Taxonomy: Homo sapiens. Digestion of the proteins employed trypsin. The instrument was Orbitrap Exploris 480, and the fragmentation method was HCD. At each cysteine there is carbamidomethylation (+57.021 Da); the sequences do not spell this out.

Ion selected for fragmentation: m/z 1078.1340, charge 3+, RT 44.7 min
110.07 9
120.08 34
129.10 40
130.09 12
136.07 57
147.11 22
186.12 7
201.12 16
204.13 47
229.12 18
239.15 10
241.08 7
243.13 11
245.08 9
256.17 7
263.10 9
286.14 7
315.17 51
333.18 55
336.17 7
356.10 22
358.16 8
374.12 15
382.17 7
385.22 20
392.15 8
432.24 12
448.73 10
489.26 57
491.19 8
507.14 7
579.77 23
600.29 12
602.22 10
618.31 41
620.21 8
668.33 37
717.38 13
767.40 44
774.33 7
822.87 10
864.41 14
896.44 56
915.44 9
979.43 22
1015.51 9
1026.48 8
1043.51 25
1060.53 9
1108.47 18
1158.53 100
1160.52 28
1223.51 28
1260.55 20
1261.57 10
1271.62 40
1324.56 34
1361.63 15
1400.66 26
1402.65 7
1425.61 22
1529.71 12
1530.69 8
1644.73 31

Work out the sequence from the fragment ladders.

Precursor (3+) at m/z 1078.1340: neutral mass 3231.380 Da.

The y ions, taken from the C-terminus, build up from water plus a proton (19.018):
y1 147.11: +128.09 = K
y2 204.13: +57.02 = G
y3 333.18: +129.05 = E
y4 432.24: +99.06 = V
y5 489.26: +57.02 = G
y6 618.31: +129.05 = E
y7 717.38: +99.07 = V
y8 864.41: +147.03 = M(+15.99)
y9 979.43: +115.02 = D
y10 1108.47: +129.04 = E
y11 1223.51: +115.04 = D
y12 1324.56: +101.05 = T
y13 1425.61: +101.05 = T
Delta (MH+ - last y): 1806.78 = a stretch that the mass alone does not identify

b series | from N-terminus | start H+ (1.007):
b2 256.17: +255.16 = perhaps R + V (order unknown)
b3 385.22: +129.05 = E
b 668.33: +283.11 = a stretch that the mass alone does not identify
b 767.40: +99.07 = V
b 896.44: +129.04 = E
b 1043.51: +147.07 = F
b 1158.53: +115.02 = D
b 1271.62: +113.09 = L/I
b 1400.66: +129.04 = E
b 1529.71: +129.05 = E
b 1644.73: +115.02 = D

b 1644.73 plus y 1425.61 differs from the neutral mass plus two protons by 163.05 = Y

Sequence with mass gaps: [255.16]E[283.11]VEFDLEEDYTTDEDM[+15.9949]VEGVEGK. L is written for L/I.

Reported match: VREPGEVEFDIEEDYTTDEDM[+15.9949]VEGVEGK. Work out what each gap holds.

255.16 Da is VR, whose residues add up to 255.170.
283.11 Da is PGE, whose residues add up to 283.117.
Calculated mass 3231.393 Da; observed 3231.380 Da.

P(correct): 99%
Peak annotations: 1158.53 b10+; 489.26 y5+; 136.07 Imm-Y; 896.44 b8+; 333.18 y3+; 315.17 y3-H2O+; 204.13 y2+; 767.40 b7+; 618.31 y6+; 1271.62 b11+; 129.10 y1-H2O+; 668.33 b6+; 120.08 b2-NH3++; 1324.56 y12+; 1644.73 b14+; 1223.51 y11+; 1400.66 b12+; 1043.51 b9+; 579.77 b10++; 979.43 y9+; 1425.61 y13+; 147.11 y1+; 1260.55 y12-CH4SO+; 385.22 b3+; 1108.47 y10+; 229.12 int. EV; 201.12 int. EV-CO; 864.41 y8+; 717.38 y7+; 432.24 y4+; 1529.71 b13+; 600.29 y6-H2O+; 130.09 y1-NH3+; 243.13 int. IE; 448.73 b8++; 239.15 b2-NH3+; 822.87 b14++; 915.44 y9-CH4SO+; 263.10 int. FD; 245.08 int. ED; 1026.48 b9-NH3+; 358.16 int. EVE; 286.14 int. GEV; 256.17 b2+; 507.14 int. DEDM[+15.9949]; 186.12 y2-H2O+